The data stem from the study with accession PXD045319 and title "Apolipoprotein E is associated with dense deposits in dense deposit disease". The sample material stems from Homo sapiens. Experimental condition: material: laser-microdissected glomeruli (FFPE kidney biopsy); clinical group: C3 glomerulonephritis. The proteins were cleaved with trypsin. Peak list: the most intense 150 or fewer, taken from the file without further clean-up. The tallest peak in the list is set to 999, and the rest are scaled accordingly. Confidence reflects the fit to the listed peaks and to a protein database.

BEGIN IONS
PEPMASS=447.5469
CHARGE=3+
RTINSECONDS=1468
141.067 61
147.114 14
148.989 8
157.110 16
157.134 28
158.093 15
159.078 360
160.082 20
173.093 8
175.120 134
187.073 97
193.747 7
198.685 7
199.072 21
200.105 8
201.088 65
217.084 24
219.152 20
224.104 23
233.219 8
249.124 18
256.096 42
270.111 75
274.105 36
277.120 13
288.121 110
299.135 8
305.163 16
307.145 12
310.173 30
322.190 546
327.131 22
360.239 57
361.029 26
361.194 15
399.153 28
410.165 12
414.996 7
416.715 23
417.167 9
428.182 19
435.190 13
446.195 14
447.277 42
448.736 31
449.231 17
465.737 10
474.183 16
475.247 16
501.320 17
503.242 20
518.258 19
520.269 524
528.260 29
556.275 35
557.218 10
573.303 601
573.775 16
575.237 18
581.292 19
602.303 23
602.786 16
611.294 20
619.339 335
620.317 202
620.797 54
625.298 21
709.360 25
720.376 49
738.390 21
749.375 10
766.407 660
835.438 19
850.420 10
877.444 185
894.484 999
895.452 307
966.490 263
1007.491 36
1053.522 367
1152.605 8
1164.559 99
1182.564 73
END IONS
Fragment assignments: 766.407 y5; 520.269 y3; 1053.522 y8; 159.078 b2; 619.339 y4; 895.452 y6; 966.490 y7; 877.444 y6-H2O; 175.120 y1; 288.121 b3; 1164.559 y9-H2O; 187.073 int GE; 270.111 b3-H2O; 1182.564 y9; 201.088 int AE; 141.067 b2-H2O; 360.239 y2; 256.096 int GES-H2O; 274.105 int GES; 310.173 y4^2; 217.084 int ES; 199.072 int ES-H2O; 611.294 y10-H2O^2; 503.242 y3-NH3; 160.082 b2 13C; 428.182 b5-H2O; 518.258 y8-H2O^2; 575.237 b6; 249.124 int EF-CO; 157.110 y1-H2O; 158.093 y1-NH3; 435.190 int SAEF; 277.120 int EF; 749.375 y5-NH3; 417.167 int ESAE; 173.093 int AE-CO
Proposed peptide: TGESAEFVC(cam)K(cam)R
Probability: 0.90
Lower-ranked matches: -
PTMs: carbamidomethylation on C9 and carbamidomethylation on K10
Monoisotopic mass: 1339.6190 Da
Mass error: -0.1 ppm
Share of listed intensity explained: 56%
Backbone bonds with an ion: 9 of 10
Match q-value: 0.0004
Protein: Complement factor H-related protein 1 (CFHR1, Q03591)
Protein positions: 292-302
Observed mass: 1339.619 Da